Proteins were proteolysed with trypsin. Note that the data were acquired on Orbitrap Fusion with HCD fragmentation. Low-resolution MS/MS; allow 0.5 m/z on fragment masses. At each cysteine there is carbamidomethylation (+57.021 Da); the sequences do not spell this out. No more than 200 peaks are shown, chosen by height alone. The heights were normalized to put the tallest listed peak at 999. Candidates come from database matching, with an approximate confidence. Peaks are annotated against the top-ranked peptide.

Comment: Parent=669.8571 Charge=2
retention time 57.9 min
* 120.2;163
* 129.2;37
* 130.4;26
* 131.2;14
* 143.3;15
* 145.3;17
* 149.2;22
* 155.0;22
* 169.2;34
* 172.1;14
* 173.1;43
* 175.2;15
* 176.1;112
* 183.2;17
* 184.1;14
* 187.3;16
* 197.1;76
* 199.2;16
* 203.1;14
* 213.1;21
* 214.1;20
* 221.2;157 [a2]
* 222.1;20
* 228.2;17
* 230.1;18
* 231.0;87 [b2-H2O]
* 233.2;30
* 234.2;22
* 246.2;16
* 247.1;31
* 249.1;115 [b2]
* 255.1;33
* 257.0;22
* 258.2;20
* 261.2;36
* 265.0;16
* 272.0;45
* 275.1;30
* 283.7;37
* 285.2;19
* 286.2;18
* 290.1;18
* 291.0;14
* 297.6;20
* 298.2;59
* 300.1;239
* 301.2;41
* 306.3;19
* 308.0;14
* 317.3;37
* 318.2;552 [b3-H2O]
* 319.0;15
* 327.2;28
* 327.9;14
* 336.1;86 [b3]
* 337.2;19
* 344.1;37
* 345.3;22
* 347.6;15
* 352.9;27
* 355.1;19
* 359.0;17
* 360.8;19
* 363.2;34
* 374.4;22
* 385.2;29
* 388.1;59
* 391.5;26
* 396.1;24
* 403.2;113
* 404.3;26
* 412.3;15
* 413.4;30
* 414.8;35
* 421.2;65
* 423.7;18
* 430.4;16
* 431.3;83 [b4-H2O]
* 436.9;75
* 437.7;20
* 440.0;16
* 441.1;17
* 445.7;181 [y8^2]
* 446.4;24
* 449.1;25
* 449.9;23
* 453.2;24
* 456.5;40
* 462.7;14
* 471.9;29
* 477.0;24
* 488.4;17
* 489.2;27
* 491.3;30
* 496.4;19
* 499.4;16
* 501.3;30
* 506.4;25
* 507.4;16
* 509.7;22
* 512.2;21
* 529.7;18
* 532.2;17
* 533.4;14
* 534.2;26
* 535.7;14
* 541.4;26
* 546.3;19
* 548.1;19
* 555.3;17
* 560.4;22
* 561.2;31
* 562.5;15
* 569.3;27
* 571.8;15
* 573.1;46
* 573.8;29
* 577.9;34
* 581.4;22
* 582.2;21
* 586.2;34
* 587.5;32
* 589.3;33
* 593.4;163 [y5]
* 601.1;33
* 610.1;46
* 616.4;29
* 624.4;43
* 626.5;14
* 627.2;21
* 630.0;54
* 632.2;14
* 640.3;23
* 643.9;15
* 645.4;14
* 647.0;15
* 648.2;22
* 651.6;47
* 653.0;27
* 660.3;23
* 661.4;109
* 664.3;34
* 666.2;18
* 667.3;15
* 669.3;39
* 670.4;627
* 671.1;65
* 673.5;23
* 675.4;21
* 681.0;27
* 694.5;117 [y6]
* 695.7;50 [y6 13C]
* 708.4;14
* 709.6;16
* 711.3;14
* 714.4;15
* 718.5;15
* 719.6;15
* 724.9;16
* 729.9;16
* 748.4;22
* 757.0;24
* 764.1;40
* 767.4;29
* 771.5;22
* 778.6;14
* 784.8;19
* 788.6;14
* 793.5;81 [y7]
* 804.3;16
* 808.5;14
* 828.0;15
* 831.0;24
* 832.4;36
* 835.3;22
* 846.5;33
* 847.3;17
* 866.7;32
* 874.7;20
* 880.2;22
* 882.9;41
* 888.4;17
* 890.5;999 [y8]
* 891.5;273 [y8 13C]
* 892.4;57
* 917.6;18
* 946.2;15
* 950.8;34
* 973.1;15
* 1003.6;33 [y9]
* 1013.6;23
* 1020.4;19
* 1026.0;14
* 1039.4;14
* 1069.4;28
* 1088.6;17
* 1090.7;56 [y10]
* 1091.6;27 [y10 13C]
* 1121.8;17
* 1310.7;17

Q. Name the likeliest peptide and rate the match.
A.
#1 FTSLPVTPYSAR | firm